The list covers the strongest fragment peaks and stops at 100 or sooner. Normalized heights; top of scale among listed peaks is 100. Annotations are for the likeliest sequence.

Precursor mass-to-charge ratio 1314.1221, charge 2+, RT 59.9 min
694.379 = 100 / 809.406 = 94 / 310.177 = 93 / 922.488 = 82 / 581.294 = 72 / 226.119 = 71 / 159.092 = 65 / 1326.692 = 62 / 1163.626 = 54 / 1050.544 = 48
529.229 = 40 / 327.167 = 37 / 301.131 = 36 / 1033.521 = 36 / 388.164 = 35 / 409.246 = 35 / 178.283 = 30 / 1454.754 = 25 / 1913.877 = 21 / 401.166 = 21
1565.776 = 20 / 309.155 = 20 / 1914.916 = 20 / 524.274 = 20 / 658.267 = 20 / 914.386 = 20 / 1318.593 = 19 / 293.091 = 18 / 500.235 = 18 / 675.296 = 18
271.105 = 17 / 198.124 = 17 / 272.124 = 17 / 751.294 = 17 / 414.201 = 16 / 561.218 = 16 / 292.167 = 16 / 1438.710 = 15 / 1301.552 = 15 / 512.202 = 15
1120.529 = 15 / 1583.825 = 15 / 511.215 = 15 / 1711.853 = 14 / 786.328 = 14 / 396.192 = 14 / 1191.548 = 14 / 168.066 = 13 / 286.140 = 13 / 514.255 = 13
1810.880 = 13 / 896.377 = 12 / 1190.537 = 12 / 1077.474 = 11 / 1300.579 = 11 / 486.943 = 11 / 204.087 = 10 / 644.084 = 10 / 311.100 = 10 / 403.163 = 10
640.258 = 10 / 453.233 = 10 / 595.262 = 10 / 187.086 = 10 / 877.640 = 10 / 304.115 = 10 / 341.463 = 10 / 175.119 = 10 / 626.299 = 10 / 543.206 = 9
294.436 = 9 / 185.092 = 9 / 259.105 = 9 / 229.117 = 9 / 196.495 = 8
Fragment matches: y2 +YK at 310.177, y3 +V at 409.246, y4 +D at 524.274, y5 +G at 581.294, y6 +L at 694.379, y7 +N(+0.98) at 809.406, y8 +I at 922.488, y9 +Q at 1050.544, y10 +L at 1163.626, y11 +Y at 1326.692, y12 +Q at 1454.754, y14 +Q(+0.98)Q at 1711.853, y19^2 at 1120.529, b3 +GGW at 301.131, b4 +S at 388.164, b12 at 1301.552, y2-18 at 292.167, y9-17 at 1033.521, y13-17 at 1565.776, b6-18 at 595.262, int(SP) at 185.092, int(PQ-28) at 198.124, int(PQ) at 226.119, int(IN(+0.98)) at 229.117, int(GDV) at 272.124, int(N(+0.98)LG) at 286.140, int(TSD) at 304.115, int(PQT-18) at 309.155, int(PQT) at 327.167, int(N(+0.98)LGD) at 401.166, int(SPQT) at 414.201, int(PQTSD) at 529.229, int(PQTSDQ(+0.98)) at 658.267, W immonium at 159.092
Hits:
* GGWSPQTSDQ(+0.98)QQYLQIN(+0.98)LGDVYK [0.70]
* GGWSPQTSDQQ(+0.98)QYLQIN(+0.98)LGDVYK [0.25]
The site of the modification is ambiguous.
Neutral mass: 2626.230 Da

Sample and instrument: The digestion used trypsin. Source instrument: Orbitrap Fusion Lumos.